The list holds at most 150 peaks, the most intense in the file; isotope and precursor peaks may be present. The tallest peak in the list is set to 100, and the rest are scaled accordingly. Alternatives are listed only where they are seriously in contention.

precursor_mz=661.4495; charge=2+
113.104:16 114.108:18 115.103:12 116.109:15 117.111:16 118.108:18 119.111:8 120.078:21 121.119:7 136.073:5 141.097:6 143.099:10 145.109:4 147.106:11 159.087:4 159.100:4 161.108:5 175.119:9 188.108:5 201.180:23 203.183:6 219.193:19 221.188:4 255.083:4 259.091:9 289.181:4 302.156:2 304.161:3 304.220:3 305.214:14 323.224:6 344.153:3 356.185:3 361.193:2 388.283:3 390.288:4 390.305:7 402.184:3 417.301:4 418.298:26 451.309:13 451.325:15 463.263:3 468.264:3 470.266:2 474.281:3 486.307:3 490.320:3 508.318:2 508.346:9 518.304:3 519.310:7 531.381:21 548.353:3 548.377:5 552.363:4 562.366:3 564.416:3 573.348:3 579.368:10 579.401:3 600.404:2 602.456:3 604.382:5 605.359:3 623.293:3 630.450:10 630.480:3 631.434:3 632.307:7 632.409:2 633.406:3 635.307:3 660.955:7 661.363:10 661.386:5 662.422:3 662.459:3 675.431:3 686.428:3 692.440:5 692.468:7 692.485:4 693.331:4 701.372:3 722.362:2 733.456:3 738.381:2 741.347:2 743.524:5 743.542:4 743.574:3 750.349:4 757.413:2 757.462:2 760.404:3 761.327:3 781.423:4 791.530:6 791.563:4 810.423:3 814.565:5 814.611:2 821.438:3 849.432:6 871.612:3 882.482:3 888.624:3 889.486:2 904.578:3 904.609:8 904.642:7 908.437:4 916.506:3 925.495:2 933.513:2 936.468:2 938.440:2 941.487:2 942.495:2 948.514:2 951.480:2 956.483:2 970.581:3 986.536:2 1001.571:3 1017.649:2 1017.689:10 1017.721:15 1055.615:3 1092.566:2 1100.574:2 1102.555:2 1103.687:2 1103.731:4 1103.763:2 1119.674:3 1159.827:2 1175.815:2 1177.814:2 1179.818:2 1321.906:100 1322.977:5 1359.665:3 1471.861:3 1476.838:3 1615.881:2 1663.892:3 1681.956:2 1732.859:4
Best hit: [iTRAQ8plex]-ILVLAGK[iTRAQ8plex] - high, 99%
Chemical formula: C48[13C]14H112N14[15N]2O14
Mass error: -8.3 ppm
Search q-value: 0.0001
Source protein: T-complex protein 1 subunit theta (Ahy_B10g106307, A0A444XAD7)
Location: 86-92
Precursor neutral mass: 1320.884 Da
Fragment matches:
* 1321.906 = prec
* 418.298 = b(1)
* 531.381 = b(2)
* 118.108 = reporter ion
* 114.108 = reporter ion
* 113.104 = reporter ion
* 117.111 = reporter ion
* 116.109 = reporter ion
* 451.325 = y(1)
* 305.214 = cleaved tag
* 115.103 = reporter ion
* 579.368 = y(3)
* 630.450 = b(3)
* 508.346 = y(2)
* 904.609 = y(6)
* 119.111 = reporter ion
* 390.305 = a(1)
* 121.119 = reporter ion
* 692.468 = y(4)
* 791.530 = y(5)
* 814.565 = b(5)
* 743.542 = b(4)
* 602.456 = a(3)
* 675.431 = y(4)-NH3

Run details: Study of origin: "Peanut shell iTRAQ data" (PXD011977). organism=Arachis hypogaea. Conditions of this sample: run type: fraction series; material: shell; extract: high-pH reversed-phase peptide fraction; itraq channels: mixed treatment conditions. Digest: trypsin. Measurements were performed with TripleTOF 5600 as the instrument.